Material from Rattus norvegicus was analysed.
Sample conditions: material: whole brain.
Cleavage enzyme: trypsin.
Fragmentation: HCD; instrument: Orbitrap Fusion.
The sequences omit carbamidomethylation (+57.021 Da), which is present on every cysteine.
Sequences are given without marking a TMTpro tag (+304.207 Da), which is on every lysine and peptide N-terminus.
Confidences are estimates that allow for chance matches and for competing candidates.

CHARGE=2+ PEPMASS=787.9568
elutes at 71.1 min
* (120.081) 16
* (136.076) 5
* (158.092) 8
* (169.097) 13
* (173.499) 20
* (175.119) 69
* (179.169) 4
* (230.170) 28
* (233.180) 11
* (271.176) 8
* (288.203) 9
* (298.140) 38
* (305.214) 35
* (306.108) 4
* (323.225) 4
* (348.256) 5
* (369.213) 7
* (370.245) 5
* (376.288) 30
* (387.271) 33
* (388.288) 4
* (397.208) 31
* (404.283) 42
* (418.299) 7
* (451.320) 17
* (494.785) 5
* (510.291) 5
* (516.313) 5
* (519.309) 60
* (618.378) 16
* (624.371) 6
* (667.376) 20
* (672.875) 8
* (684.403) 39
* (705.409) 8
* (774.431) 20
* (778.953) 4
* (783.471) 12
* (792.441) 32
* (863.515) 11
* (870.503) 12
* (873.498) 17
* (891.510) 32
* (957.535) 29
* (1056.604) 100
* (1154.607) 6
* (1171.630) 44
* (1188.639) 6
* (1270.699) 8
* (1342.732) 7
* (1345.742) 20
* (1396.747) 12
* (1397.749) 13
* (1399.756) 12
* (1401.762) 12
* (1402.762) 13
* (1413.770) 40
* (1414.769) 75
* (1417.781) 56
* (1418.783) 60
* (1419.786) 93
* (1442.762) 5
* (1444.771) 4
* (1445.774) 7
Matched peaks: {"y10": 1056.604, "y1": 175.119, "b2": 519.309, "y11": 1171.630, "b1": 404.283, "y6": 684.403, "internal PAE": 298.140, "whole tag": 305.214, "y3": 387.271, "b6": 891.510, "b5": 792.441, "internal VPAE": 397.208, "a1": 376.288, "y9": 957.535, "y6-NH3": 667.376, "b5-H2O": 774.431, "b6-H2O": 873.498, "b3": 618.378, "internal PA": 169.097, "y8": 870.503, "y7": 783.471, "a6": 863.515, "y2": 288.203, "y1-NH3": 158.092, "y2-NH3": 271.176, "b4": 705.409, "y11-NH3": 1154.607, "b9": 1188.639, "internal PAEVL": 510.291, "y3-NH3": 370.245, "y4": 516.313, "parent-H2O++": 778.953}
Ranked matches:
* VDVSSVPAEVLR (confident)
PTMs: only the fixed ones; Elemental formula: C63[13C]7H120N16[15N]2O22; Share of listed intensity explained: 58%; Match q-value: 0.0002